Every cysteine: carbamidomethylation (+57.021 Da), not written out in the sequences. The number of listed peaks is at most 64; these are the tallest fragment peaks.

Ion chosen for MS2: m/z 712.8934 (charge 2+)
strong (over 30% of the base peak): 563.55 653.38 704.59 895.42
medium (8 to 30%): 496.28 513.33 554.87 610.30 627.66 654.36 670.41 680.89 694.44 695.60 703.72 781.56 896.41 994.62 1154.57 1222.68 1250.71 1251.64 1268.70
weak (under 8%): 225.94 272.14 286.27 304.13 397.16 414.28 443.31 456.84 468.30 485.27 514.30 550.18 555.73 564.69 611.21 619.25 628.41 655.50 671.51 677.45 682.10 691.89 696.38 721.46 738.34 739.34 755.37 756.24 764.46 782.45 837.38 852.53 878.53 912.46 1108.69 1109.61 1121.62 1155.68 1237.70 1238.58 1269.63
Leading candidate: AVENVNQPIRER, very high, 99%
PTMs: none
Chemical formula: C59H101N21O20
Calculated mass: 1423.7532 Da
Error: +13.4 ppm
Bond coverage: 8 of 11
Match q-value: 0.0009
Precursor neutral mass: 1423.772 Da
Order not shown by the fragments: V2-E3, N6-Q7, I9-R10
Peak identities: 304.13 is y(2) | 670.41 is y(5) | 912.46 is y(7) | 456.84 is y(7)^2+ | 563.55 is y(9)^2+ | 677.45 is y(11)^2+ | 414.28 is b(4) | 513.33 is b(5) | 755.37 is b(7) | 852.53 is b(8) | 1121.62 is b(10) | 1250.71 is b(11) | 286.27 is y(2)-18 | 443.31 is y(3)-17 | 653.38 is y(5)-17 | 781.56 is y(6)-17 | 994.62 is y(8)-17 | 1108.69 is y(9)-17 | 1237.70 is y(10)-17 | 397.16 is b(4)-17 | 496.28 is b(5)-17 | 610.30 is b(6)-17 | 738.34 is b(7)-17 | 272.14 is a(3) | 485.27 is a(5) | 1222.68 is a(11) | 627.66 is b(6) or y(10)^2+ | 703.72 is precursor-18^2+ | 514.30 is b(5) isotope | 654.36 is y(5)-17 isotope | 671.51 is y(5) isotope | 782.45 is y(6)-17 isotope | 1109.61 is y(9)-17 isotope | 1238.58 is y(10)-17 isotope | 1251.64 is b(11) isotope

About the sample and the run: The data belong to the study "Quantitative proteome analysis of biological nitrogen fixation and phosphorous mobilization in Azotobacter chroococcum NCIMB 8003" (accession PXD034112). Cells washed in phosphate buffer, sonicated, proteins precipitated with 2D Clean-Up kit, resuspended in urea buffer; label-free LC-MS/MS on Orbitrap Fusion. Sample details: organism: Azotobacter chroococcum; strain: NCIMB 8003; material: cells. The peptides result from digestion with trypsin. Instrument: Orbitrap Fusion (fragmentation by CID). Fragment masses are of low resolution, good to about 0.5 m/z.